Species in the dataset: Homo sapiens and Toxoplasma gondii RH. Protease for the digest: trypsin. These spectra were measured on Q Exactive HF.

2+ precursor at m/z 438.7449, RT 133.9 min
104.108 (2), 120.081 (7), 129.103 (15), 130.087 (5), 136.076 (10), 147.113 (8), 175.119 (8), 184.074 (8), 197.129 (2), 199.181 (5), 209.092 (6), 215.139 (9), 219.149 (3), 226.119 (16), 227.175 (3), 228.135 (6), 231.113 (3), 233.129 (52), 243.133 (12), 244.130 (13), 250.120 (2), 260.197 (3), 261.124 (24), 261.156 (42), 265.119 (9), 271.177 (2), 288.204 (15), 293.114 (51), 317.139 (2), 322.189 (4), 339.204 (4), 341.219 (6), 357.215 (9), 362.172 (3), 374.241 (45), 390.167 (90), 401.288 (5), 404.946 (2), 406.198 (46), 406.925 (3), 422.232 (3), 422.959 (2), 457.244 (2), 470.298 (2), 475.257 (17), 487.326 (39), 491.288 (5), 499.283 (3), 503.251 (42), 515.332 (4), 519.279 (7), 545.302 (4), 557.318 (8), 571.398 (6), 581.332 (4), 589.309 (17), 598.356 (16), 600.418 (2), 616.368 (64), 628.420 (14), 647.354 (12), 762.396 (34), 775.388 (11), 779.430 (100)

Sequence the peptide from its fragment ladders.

The precursor appears at m/z 438.7449 with charge 2+; its neutral mass is 875.475 Da.

y ladder, starting at 19.018 for water plus a proton, read from the C-terminus:
y1 147.113: +128.095 = K
y2 261.156: +114.043 = N
y3 374.241: +113.085 = L/I
y4 487.326: +113.085 = L/I
y5 616.368: +129.042 = E
y6 779.430: +163.062 = Y
What remains between the final y ion and the whole peptide (MH+)? 97.05 = P

b ions read from the N-terminal end; the starting point is a proton (1.007):
b2 261.124: +260.117 = possibly L/I + M(+15.99), or P + Y (order not shown)
b3 390.167: +129.043 = E
b4 503.251: +113.084 = L/I
Between the last b ion and the whole peptide (MH+ - H2O): 355.22 = residues left unassigned

matched_peptide = PYEIINK; calculated_mass = 875.475 Da. The ladders do not distinguish L from I.

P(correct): 99%
Peak identities: 129.103: y1-H2O+, 130.087: y1-NH3+, 136.076: immonium Y, 147.113: y1+, 199.181: internal II-CO, 215.139: internal EI-CO, 227.175: internal II, 228.135: internal IN, 233.129: a2+, 243.133: internal EI, 244.130: y2-NH3+, 261.124: b2+, 261.156: y2+, 265.119: internal YE-CO, 293.114: internal YE, 341.219: internal IIN, 357.215: y3-NH3+, 362.172: a3+, 374.241: y3+, 390.167: b3+, 406.198: internal YEI, 470.298: y4-NH3+, 475.257: a4+, 487.326: y4+, 503.251: b4+, 519.279: internal YEII, 598.356: y5-H2O+, 616.368: y5+, 779.430: y6+